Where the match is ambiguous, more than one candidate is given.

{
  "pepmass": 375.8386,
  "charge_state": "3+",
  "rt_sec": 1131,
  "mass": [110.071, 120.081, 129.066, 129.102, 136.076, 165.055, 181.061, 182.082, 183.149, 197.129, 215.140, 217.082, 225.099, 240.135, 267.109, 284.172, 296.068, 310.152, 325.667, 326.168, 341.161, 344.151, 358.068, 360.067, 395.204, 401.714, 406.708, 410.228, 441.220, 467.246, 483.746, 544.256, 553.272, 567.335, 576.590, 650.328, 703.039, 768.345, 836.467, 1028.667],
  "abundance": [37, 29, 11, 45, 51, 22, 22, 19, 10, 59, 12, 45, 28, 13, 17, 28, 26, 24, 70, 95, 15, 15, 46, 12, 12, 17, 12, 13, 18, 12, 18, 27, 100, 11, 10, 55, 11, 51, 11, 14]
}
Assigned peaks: 544.256 y4, 341.161 y5^2+, 768.345 y6, 441.220 y7^2+, 217.082 a2, 110.071 imm H
Match: DEISHHEKM
Match probability: 99%
Modifications: none; Elemental formula: C46H72N14O17S; Monoisotopic mass: 1124.4921 Da; Mass error: +1.7 ppm; Share of listed intensity explained: 17%; Cleavages seen: 4 of 8; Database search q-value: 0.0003; From protein: Caldesmon (CALD1, Q05682); Location: 249-257; Organism: Homo sapiens; Observed mass: 1124.494 Da; Order not shown by the fragments: D1-E2, H6-M9

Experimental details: Organism of origin: Homo sapiens. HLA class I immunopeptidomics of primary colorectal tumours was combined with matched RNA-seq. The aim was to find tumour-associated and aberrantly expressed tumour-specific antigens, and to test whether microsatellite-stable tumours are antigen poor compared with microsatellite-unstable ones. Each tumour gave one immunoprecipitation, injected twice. The sample: material: primary tumor tissue (large intestine); clinical group: colorectal adenocarcinoma; extract: HLA class I peptides (W6/32 immunoprecipitation). Enzyme: none (no digestion step). For these measurements the instrument was Orbitrap Ascend.